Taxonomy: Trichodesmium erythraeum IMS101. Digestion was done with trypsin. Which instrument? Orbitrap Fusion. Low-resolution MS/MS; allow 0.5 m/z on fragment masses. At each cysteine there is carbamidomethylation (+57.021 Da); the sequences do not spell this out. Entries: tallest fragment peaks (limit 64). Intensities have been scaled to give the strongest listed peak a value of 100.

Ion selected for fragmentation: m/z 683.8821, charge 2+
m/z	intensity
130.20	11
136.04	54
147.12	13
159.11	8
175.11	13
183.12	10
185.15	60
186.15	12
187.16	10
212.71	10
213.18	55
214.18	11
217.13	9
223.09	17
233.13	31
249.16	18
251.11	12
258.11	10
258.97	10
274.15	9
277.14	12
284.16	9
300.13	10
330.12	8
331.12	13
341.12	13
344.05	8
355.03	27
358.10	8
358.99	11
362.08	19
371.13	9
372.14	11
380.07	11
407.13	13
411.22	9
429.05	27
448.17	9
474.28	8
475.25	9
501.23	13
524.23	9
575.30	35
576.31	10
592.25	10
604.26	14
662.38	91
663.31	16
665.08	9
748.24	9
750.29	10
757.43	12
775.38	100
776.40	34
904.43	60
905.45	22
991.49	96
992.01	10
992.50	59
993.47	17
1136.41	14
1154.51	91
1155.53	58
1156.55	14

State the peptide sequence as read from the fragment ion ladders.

The precursor sits at m/z 683.8821 with charge 2+, so the neutral mass is 1365.750 Da.

The y series goes from the C-terminus, and its starting value is water plus a proton (19.018):
y1 175.11: +156.09 = R
y2 274.15: +99.04 = V
y4 474.28: +200.13 = a gap that fits A + E, or L/I + S, or T + V (order open)
y5 575.30: +101.02 = T
y6 662.38: +87.08 = S
y7 775.38: +113.00 = L/I
y8 904.43: +129.05 = E
y9 991.49: +87.06 = S
y10 1154.51: +163.02 = Y
Delta mass, final y ion to intact peptide (MH+): 212.25 = a gap that fits D + P, or L/I + V (order open)

b ladder from the N-terminus, baseline proton = 1.007:
b2 213.18: +212.17 = a gap that fits D + P, or L/I + V (order open)
b ion 592.25: +379.07 = residues not identified by this step

These singly charged ions give only part of the sequence: (212.17 Da)YSELST(200.13 Da)VR. Read L as L or I.

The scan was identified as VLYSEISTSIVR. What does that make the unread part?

212.17 Da is VL, whose residues add up to 212.152.
200.13 Da is SI, whose residues add up to 200.116.
Total: 1365.750 Da calculated, 1365.750 Da from the precursor.

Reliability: secure
Explained peaks: 136.04 = imm. Y, 175.11 = y(1), 185.15 = a(2), 213.18 = b(2), 274.15 = y(2), 358.10 = b(3)-H2O, 474.28 = y(4), 575.30 = y(5), 576.31 = y(5) iso1, 592.25 = b(5), 662.38 = y(6), 663.31 = y(6) iso1, 757.43 = y(7)-H2O, 775.38 = y(7), 776.40 = y(7) iso1, 904.43 = y(8), 905.45 = y(8) iso1, 991.49 = y(9), 1154.51 = y(10), 1155.53 = y(10) iso1